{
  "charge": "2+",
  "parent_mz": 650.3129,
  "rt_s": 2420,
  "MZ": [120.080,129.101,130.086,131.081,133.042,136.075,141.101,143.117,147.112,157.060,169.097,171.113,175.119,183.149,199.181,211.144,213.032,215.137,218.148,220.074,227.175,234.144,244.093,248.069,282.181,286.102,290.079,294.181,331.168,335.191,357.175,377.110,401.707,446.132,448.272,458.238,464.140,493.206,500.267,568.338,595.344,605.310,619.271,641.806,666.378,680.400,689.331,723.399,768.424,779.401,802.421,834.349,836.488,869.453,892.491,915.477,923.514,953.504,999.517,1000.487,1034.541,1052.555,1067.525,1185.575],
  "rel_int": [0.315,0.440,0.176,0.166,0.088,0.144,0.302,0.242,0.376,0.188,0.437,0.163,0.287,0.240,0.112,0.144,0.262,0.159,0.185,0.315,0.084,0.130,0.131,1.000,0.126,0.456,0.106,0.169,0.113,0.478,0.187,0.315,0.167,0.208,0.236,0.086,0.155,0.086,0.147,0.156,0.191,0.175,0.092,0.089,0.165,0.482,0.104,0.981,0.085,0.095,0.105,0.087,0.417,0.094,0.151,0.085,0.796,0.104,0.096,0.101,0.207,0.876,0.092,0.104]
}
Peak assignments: 120.080 = F immonium; 129.101 = y1-H2O+; 130.086 = y1-NH3+; 133.042 = C(cam) immonium; 143.117 = int. LG-CO; 147.112 = y1+; 171.113 = int. LG; 215.137 = int. IT; 220.074 = a2+; 234.144 = y2+; 248.069 = b2+; 290.079 = int. C(+57.02)E; 335.191 = y3+; 377.110 = b3+; 446.132 = b4-H2O+; 448.272 = y4+; 464.140 = b4+; 595.344 = y5+; 666.378 = y6+; 723.399 = y7+; 836.488 = y8+; 923.514 = y9+; 1034.541 = y10-H2O+; 1052.555 = y10+
Proposed peptides: {"SC(+57.02)ESLGAFITSK": "99%"}
Mods: carbamidomethylation on C2; Mass error: -4.9 ppm; Cleavages seen: 10 of 11; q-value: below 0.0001; Protein: Exocyst complex component 6 (sec-15, Q18286); Residues whose order the peaks leave open: S1-C2

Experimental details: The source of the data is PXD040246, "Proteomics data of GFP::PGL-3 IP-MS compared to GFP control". The sample is from Caenorhabditis elegans. Experimental condition: material: embryos; treatment: heat stress (26 °C); extract: GFP-Trap immunoprecipitation. Peptides were produced with trypsin as the protease. Spectra were acquired by HCD fragmentation; the instrument was Orbitrap Exploris 480.